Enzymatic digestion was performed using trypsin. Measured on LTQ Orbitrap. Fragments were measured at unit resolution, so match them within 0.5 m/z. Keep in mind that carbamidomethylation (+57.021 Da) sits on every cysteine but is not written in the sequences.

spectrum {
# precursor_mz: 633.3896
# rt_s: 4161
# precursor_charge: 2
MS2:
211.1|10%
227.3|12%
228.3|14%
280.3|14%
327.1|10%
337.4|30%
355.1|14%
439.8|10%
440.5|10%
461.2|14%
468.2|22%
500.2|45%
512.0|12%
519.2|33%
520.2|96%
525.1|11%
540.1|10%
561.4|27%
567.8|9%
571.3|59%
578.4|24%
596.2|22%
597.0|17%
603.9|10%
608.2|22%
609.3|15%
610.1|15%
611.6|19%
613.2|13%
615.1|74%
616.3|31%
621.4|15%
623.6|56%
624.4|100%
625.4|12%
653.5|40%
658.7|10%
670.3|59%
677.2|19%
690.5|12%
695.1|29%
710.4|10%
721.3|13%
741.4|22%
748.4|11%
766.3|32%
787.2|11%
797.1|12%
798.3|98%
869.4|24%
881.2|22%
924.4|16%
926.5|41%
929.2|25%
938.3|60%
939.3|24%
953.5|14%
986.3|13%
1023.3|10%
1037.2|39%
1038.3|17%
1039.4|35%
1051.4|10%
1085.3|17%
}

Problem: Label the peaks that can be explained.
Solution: y2 (280.3), y4 (500.2), y5 (571.3), y6 (670.3), y7 (741.4), y8 (798.3), y9 (869.4), y10 (926.5), y11 (1039.4), y11²⁺ (520.2), b5 (468.2), b6 (525.1), b7 (596.2), b9 (766.3), b11 (986.3), b12 (1085.3), b7-H2O (578.4), b8-H2O (677.2), b9-H2O (748.4), precursor-H2O²⁺ (624.4)

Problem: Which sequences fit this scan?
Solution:
1. LLLGAGAVAYGVR[+6.0201] (firm, 99%)

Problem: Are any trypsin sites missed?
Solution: No site was missed.

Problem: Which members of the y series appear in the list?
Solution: y2, y4, y5, y6, y7, y8, y9, y10 and y11.